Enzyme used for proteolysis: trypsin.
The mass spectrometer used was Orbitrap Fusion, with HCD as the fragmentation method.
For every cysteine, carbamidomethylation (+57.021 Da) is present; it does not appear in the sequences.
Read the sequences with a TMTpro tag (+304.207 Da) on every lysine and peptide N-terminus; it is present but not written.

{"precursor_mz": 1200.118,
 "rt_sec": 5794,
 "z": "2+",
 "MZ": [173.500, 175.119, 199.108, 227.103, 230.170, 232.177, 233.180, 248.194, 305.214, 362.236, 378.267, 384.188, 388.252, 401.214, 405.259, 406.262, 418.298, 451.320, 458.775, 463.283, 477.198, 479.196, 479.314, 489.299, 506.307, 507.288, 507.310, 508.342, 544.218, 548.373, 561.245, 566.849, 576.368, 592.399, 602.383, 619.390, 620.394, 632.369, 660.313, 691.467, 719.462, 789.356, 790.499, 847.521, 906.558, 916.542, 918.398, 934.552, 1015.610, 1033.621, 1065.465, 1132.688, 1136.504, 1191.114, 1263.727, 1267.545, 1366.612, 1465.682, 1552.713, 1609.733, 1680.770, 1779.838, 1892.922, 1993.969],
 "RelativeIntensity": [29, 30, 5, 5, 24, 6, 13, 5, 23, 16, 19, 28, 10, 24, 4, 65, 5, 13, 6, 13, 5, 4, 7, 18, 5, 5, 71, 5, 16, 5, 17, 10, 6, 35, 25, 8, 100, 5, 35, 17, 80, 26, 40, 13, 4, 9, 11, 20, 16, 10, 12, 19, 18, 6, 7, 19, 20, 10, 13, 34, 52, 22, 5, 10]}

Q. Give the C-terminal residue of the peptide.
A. Arginine, i.e. R.

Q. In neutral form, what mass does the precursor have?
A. Mass (neutral) 2398.221 Da, computed as (m/z − 1.00728) × 2.

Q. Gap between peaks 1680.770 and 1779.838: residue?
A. The match is valine (V): gap 99.068, residue mass 99.068.

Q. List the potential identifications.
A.
  TTLVAGSVVMAFEEVCPER (confidence 0.99)

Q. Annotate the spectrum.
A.
  175.119 y1
  199.108 PE-CO internal
  227.103 PE internal
  305.214 intact tag
  378.267 a1
  384.188 y3-NH3
  401.214 y3
  406.262 b1
  477.198 AFEE internal
  479.196 MAFE internal
  479.314 a2
  489.299 b2-H2O
  507.310 b2
  544.218 y4-NH3
  561.245 y4
  592.399 a3
  602.383 b3-H2O
  620.394 b3
  660.313 y5
  691.467 a4
  719.462 b4
  789.356 y6
  790.499 b5
  847.521 b6
  906.558 a7
  916.542 b7-H2O
  918.398 y7
  934.552 b7
  1015.610 b8-H2O
  1033.621 b8
  1065.465 y8
  1132.688 b9
  1136.504 y9
  1191.114 precursor-H2O++
  1263.727 b10
  1267.545 y10
  1366.612 y11
  1465.682 y12
  1552.713 y13
  1609.733 y14
  1680.770 y15
  1779.838 y16
  1892.922 y17
  1993.969 y18